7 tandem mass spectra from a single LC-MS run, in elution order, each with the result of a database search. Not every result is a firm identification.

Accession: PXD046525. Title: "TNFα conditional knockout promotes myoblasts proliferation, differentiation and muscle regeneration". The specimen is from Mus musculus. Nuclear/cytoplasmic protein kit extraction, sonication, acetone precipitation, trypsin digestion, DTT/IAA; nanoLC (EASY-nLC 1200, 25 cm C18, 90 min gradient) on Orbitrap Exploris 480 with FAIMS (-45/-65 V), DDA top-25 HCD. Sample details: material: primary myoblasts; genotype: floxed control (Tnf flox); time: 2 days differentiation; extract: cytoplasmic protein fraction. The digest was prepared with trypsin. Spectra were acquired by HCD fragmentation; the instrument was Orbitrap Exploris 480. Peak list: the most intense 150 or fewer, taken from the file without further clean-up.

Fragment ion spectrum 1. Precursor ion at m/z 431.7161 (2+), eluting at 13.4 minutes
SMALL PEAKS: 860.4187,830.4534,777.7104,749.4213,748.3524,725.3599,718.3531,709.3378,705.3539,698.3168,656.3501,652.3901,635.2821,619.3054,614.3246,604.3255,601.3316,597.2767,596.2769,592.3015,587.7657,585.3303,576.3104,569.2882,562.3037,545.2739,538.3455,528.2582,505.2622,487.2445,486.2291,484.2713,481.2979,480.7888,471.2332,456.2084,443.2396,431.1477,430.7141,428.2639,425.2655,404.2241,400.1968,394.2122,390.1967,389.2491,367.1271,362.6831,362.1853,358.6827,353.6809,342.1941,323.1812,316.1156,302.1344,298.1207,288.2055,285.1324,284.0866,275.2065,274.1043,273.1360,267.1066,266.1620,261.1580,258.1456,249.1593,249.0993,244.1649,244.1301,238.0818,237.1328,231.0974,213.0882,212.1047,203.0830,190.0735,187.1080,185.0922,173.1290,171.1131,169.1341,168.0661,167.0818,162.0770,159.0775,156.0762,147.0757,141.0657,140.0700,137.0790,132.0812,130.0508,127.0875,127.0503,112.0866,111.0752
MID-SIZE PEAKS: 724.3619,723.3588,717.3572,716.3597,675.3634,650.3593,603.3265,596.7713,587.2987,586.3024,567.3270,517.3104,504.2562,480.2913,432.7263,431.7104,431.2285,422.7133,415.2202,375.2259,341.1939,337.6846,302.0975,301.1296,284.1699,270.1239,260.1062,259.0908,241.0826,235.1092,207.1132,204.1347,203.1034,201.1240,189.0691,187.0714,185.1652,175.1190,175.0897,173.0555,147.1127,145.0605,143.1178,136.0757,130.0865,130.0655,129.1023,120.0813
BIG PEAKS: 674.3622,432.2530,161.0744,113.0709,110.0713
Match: GMAVYHGK
Confidence: firm
Formula: C38H59N11O10S | Precursor mass error: +1.1 ppm | Source protein: E3 ubiquitin-protein ligase NEDD4 (Nedd4, P46935) | Protein's organism: Mus musculus
Annotated peaks: 147.11 (y1) | 204.13 (y2) | 341.19 (y3) | 504.26 (y4) | 603.33 (y5) | 674.36 (y6) | 337.68 (y6(2+)) | 189.07 (b2) | 260.11 (b3) | 129.10 (y1-18) | 130.09 (y1-17) | 187.11 (y2-17) | 323.18 (y3-18) | 586.30 (y5-17) | 161.07 (a2) | 422.71 (precursor-18(2+)) | 400.20 (VYH internal) | 471.23 (AVYH internal) | 110.07 (Imm-H) | 136.08 (Imm-Y) | 111.08 (Imm-H iso1) | 137.08 (Imm-Y iso1) | 162.08 (a2 iso1) | 190.07 (b2 iso1) | 342.19 (y3 iso1) | 505.26 (y4 iso1) | 604.33 (y5 iso1) | 675.36 (y6 iso1)

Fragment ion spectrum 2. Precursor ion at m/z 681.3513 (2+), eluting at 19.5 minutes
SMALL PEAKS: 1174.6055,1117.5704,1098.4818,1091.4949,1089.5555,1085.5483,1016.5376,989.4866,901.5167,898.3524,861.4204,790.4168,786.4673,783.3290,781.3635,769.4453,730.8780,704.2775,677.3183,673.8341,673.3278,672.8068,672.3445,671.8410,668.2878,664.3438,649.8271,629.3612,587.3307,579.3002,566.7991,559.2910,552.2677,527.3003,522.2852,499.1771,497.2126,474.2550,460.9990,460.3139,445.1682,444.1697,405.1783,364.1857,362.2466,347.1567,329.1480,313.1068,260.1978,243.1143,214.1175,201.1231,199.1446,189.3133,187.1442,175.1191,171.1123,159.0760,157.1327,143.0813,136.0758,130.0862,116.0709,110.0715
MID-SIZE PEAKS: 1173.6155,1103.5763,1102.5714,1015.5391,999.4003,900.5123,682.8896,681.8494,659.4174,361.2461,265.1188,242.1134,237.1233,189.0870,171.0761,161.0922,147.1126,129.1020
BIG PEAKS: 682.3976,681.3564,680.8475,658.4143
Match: STASDNQPTVTIK
Confidence: firm
Formula: C56H96N16O23 | Precursor mass error: +3.4 ppm | Source protein: Endoplasmic reticulum chaperone BiP (Hspa5, P20029) | Protein's organism: Mus musculus
Annotated peaks: 147.11 (y1) | 260.20 (y2) | 361.25 (y3) | 460.31 (y4) | 658.41 (y6) | 786.47 (y7) | 900.51 (y8) | 1015.54 (y9) | 1102.57 (y10) | 1173.62 (y11) | 189.09 (b2) | 347.16 (b4) | 704.28 (b7) | 129.10 (y1-18) | 130.09 (y1-17) | 769.45 (y7-17) | 1085.55 (y10-17) | 171.08 (b2-18) | 242.11 (b3-18) | 329.15 (b4-18) | 444.17 (b5-18) | 783.33 (b8-18) | 161.09 (a2) | 672.34 (precursor-18(2+)) | 159.08 (AS internal) | 201.12 (TV internal) | 445.17 (SDNQ internal) | 243.11 (b3-18 iso1) | 362.25 (y3 iso1) | 659.42 (y6 iso1) | 901.52 (y8 iso1) | 1016.54 (y9 iso1) | 1103.58 (y10 iso1)

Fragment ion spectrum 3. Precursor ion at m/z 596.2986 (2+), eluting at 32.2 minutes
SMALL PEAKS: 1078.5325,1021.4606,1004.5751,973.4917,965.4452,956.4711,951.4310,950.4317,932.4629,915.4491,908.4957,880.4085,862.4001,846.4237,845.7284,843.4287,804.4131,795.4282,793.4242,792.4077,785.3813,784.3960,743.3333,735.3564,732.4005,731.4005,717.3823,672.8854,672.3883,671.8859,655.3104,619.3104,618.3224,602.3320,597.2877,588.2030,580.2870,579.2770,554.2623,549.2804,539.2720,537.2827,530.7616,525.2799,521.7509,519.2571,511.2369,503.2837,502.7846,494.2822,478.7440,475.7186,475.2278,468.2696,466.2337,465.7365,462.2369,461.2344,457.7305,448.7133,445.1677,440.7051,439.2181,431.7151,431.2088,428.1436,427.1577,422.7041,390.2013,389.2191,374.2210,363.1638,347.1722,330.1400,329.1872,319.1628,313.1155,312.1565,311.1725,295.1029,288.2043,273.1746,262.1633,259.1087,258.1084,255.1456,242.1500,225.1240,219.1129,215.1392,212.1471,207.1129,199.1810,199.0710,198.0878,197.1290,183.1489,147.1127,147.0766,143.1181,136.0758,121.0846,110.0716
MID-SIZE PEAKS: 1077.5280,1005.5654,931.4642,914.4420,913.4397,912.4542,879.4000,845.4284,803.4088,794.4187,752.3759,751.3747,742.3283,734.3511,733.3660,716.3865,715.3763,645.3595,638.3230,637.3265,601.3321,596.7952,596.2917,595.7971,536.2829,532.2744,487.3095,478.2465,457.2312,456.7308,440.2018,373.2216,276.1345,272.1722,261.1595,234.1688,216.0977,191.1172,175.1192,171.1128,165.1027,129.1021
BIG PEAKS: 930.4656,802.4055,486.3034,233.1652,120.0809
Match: AFQEALAAAGDK
Confidence: good
Formula: C52H82N14O18 | Precursor mass error: -8.8 ppm | Source protein: Thioredoxin (Txn, P10639) | Protein's organism: Mus musculus
Annotated peaks: 147.11 (y1) | 319.16 (y3) | 390.20 (y4) | 461.23 (y5) | 532.27 (y6) | 645.36 (y7) | 716.39 (y8) | 845.43 (y9) | 973.49 (y10) | 219.11 (b2) | 347.17 (b3) | 802.41 (b8) | 930.47 (b10) | 129.10 (y1-18) | 956.47 (y10-17) | 478.25 (y10-18(2+)) | 330.14 (b3-17) | 784.40 (b8-18) | 785.38 (b8-17) | 912.45 (b10-18) | 913.44 (b10-17) | 191.12 (a2) | 120.08 (Imm-F) | 121.08 (Imm-F iso1) | 462.24 (y5 iso1) | 478.74 (y10-18(2+) iso1) | 803.41 (b8 iso1) | 804.41 (b8 iso2) | 914.44 (b10-17 iso1) | 915.45 (b10-17 iso2) | 931.46 (b10 iso1) | 932.46 (b10 iso2)

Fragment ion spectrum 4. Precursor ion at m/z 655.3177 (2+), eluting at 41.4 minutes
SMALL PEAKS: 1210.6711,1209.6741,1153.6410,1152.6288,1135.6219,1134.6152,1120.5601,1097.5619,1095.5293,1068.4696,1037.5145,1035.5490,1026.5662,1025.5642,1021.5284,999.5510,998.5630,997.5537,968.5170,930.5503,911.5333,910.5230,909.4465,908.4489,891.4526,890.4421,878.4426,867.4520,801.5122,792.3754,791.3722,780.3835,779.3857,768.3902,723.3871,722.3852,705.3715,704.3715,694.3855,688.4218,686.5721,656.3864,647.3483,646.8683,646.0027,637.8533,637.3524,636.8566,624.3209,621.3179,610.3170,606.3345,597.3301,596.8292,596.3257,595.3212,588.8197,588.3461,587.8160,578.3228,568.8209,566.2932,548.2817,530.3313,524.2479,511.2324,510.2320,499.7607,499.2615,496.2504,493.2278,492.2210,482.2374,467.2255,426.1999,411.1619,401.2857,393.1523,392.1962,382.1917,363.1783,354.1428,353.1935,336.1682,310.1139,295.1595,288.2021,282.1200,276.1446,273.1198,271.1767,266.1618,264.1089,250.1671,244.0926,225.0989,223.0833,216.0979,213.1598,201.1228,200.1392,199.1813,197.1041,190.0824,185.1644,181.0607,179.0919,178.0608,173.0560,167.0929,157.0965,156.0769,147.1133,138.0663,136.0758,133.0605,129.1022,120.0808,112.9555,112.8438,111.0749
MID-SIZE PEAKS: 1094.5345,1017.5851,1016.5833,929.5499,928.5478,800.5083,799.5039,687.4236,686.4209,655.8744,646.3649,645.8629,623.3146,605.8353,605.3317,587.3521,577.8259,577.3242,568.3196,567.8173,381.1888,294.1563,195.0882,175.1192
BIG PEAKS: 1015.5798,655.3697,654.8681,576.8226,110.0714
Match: SQGFVNEEMIR
Confidence: tentative
Annotated peaks: 175.12 (y1) | 288.20 (y2) | 548.28 (y4) | 791.37 (y6) | 890.44 (y7) | 1037.51 (y8) | 1094.53 (y9) | 216.10 (b2) | 273.12 (b3) | 271.18 (y2-17) | 120.08 (Imm-F) | 792.38 (y6 iso1) | 891.45 (y7 iso1) | 1095.53 (y9 iso1)

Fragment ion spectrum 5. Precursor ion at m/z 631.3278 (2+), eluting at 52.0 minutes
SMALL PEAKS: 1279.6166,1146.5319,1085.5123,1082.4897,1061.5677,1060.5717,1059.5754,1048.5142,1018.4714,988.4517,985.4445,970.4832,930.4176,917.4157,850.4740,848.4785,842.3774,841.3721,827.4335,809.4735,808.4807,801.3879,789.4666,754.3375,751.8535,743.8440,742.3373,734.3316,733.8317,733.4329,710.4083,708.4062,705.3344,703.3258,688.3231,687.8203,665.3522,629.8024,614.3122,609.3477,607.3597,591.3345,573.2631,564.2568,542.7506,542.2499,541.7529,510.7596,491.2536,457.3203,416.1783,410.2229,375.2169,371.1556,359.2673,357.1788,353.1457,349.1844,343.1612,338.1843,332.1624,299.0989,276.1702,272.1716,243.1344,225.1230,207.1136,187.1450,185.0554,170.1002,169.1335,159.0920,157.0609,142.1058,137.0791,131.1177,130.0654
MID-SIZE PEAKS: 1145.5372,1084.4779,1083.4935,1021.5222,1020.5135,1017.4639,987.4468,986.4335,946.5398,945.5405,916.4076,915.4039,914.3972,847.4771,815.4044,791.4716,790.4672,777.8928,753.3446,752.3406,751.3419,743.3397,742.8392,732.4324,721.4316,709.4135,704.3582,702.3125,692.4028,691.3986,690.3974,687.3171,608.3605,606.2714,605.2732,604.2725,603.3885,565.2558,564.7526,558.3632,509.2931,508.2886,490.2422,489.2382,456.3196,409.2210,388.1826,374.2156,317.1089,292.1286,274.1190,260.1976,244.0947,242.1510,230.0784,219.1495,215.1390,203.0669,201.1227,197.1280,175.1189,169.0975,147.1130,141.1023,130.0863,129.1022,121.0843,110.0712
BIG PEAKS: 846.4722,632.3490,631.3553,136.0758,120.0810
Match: SN[Deamidated]NVNEFPVLK
Confidence: fair
Next best: SNN[Deamidated]VNEFPVLK (speculative)
Source protein: Exportin-2 (Cse1l, Q9ERK4) | Protein's organism: Mus musculus
Annotated peaks (top candidate): 147.11 (y1) | 260.20 (y2) | 359.27 (y3) | 456.32 (y4) | 603.39 (y5) | 732.43 (y6) | 846.47 (y7) | 945.54 (y8) | 203.07 (b2) | 317.11 (b3) | 416.18 (b4) | 129.10 (y1-18) | 130.09 (y1-17) | 185.06 (b2-18) | 299.10 (b3-18) | 388.18 (a4) | 343.16 (VNE internal) | 120.08 (Imm-F) | 121.08 (Imm-F iso1) | 457.32 (y4 iso1) | 733.43 (y6 iso1) | 847.48 (y7 iso1) | 848.48 (y7 iso2) | 946.54 (y8 iso1)

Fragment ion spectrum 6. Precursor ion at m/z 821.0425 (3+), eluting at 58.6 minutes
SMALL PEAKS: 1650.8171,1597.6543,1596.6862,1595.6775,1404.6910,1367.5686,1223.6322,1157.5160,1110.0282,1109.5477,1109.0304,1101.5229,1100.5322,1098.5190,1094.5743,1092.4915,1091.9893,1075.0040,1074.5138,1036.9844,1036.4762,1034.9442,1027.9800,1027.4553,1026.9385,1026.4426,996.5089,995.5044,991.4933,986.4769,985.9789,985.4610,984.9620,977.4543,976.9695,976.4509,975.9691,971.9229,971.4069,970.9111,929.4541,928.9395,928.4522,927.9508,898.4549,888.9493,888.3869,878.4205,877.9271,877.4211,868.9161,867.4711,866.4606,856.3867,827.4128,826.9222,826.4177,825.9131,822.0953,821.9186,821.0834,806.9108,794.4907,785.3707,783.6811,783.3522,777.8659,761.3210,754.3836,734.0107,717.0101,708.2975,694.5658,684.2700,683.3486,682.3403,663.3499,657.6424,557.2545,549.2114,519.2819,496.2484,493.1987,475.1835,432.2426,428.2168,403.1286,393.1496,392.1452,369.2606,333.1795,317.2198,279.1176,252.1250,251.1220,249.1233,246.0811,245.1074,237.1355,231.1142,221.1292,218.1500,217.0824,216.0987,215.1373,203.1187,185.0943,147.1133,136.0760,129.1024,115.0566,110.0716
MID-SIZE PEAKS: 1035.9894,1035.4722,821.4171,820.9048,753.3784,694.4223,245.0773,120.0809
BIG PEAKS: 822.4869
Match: DEFTNTCPSDKEVEIAYSDVAK
Confidence: firm
Formula: C105H161N25O41S | Precursor mass error: +2.2 ppm | Source protein: Chloride intracellular channel protein 4 (Clic4, Q9QYB1) | Protein's organism: Mus musculus
Annotated peaks: 147.11 (y1) | 218.15 (y2) | 317.22 (y3) | 432.24 (y4) | 519.28 (y5) | 682.34 (y6) | 753.38 (y7) | 866.46 (y8) | 995.50 (y9) | 1094.57 (y10) | 1223.63 (y11) | 1650.82 (y15) | 825.91 (y15(2+)) | 877.42 (y16(2+)) | 927.95 (y17(2+)) | 984.96 (y18(2+)) | 1035.47 (y19(2+)) | 1109.03 (y20(2+)) | 245.08 (b2) | 392.15 (b3) | 493.20 (b4) | 708.30 (b6) | 1367.57 (b12) | 684.27 (b12(2+)) | 1595.68 (b14) | 129.10 (y1-18) | 868.92 (y16-17(2+)) | 975.97 (y18-18(2+)) | 976.45 (y18-17(2+)) | 1100.53 (y20-17(2+)) | 475.18 (b4-18) | 217.08 (a2) | 185.09 (PS internal) | 216.10 (TN internal) | 221.13 (FT-28 internal) | 231.11 (FT-18 internal) | 249.12 (FT internal) | 403.13 (CPSD internal) | 428.22 (PSDK internal) | 557.25 (PSDKE internal) | 120.08 (Imm-F) | 136.08 (Imm-Y) | 246.08 (b2 iso1) | 393.15 (b3 iso1) | 683.35 (y6 iso1) | 754.38 (y7 iso1) | 826.42 (y15(2+) iso1) | 826.92 (y15(2+) iso2) | 867.47 (y8 iso1) | 877.93 (y16(2+) iso1) | 928.45 (y17(2+) iso1) | 985.46 (y18(2+) iso1) | 996.51 (y9 iso1) | 1596.69 (b14 iso1)

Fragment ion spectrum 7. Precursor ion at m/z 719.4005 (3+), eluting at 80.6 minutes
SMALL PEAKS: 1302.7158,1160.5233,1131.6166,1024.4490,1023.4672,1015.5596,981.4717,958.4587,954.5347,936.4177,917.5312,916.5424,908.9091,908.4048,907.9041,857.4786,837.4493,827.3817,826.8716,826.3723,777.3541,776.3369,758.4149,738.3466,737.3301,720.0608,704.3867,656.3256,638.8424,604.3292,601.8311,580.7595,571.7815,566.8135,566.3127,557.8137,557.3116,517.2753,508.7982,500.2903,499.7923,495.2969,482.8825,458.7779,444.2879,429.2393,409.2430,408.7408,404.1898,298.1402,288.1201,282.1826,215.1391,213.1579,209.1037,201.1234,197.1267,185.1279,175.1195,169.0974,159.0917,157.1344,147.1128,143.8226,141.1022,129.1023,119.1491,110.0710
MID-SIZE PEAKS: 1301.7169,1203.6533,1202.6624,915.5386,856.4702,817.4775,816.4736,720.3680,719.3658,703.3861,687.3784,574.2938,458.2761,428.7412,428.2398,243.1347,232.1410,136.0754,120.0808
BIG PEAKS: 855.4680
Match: AHPQGLVLVTDAVPALGLGN[Deamidated]GR
Confidence: firm
Formula: C95H158N28O29 | Precursor mass error: +2.2 ppm | Source protein: N-acetylglucosamine-6-phosphate deacetylase (Amdhd2, Q8JZV7) | Protein's organism: Mus musculus
Annotated peaks: 175.12 (y1) | 232.14 (y2) | 404.19 (y4) | 517.28 (y5) | 574.29 (y6) | 687.38 (y7) | 758.41 (y8) | 855.47 (y9) | 428.24 (y9(2+)) | 954.53 (y10) | 209.10 (b2) | 604.33 (b6) | 703.39 (b7) | 816.47 (b8) | 408.74 (b8(2+)) | 915.54 (b9) | 458.28 (b9(2+)) | 508.80 (b10(2+)) | 1131.62 (b11) | 566.31 (b11(2+)) | 1202.66 (b12) | 601.83 (b12(2+)) | 1301.72 (b13) | 499.79 (b10-18(2+)) | 557.31 (b11-18(2+)) | 141.10 (PA-28 internal) | 157.13 (AL-28 internal) | 169.10 (PA internal) | 185.13 (AL internal) | 197.13 (VP internal) | 201.12 (VT internal) | 282.18 (PAL internal) | 288.12 (TDA internal) | 495.30 (PQGLV internal) | 110.07 (Imm-H) | 409.24 (b8(2+) iso1) | 428.74 (y9(2+) iso1) | 429.24 (y9(2+) iso2) | 458.78 (b9(2+) iso1) | 500.29 (b10-18(2+) iso1) | 557.81 (b11-18(2+) iso1) | 566.81 (b11(2+) iso1) | 704.39 (b7 iso1) | 817.48 (b8 iso1) | 856.47 (y9 iso1) | 857.48 (y9 iso2) | 916.54 (b9 iso1) | 1302.72 (b13 iso1)